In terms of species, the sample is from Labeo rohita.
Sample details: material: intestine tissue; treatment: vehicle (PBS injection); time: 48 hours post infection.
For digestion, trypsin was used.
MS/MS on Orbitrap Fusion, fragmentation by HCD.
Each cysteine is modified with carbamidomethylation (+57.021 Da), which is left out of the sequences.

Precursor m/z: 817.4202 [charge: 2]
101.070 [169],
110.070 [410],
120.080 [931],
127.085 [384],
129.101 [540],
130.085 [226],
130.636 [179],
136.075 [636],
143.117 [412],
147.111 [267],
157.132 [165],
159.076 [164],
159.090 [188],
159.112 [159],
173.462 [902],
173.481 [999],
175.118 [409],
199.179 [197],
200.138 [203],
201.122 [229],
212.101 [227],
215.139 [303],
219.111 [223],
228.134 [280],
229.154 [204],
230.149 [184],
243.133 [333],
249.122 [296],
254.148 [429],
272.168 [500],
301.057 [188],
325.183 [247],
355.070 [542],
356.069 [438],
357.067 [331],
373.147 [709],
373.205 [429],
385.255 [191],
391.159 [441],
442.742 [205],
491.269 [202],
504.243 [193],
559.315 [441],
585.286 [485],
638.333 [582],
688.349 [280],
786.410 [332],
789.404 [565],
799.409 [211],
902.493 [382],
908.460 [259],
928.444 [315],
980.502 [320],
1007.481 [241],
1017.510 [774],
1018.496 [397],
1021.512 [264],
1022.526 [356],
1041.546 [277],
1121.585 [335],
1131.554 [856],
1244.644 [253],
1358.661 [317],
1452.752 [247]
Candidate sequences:
  ASIASYLETIPDPEK: 99%
Molecular formula: C73H116N16O26; Error: +0.7 ppm; Bonds covered: 8 of 14; Precursor neutral mass: 1632.826 Da
Assignments:
147.111 → y1+
373.205 → y3+
585.286 → y5+
799.409 → y7+
928.444 → y8+
1041.546 → y9+
159.076 → b2+
1358.661 → b13+
129.101 → y1-H2O+
130.085 → y1-NH3+
254.148 → b3-H2O+
325.183 → b4-H2O+
688.349 → b7-H2O+
136.075 → imm Y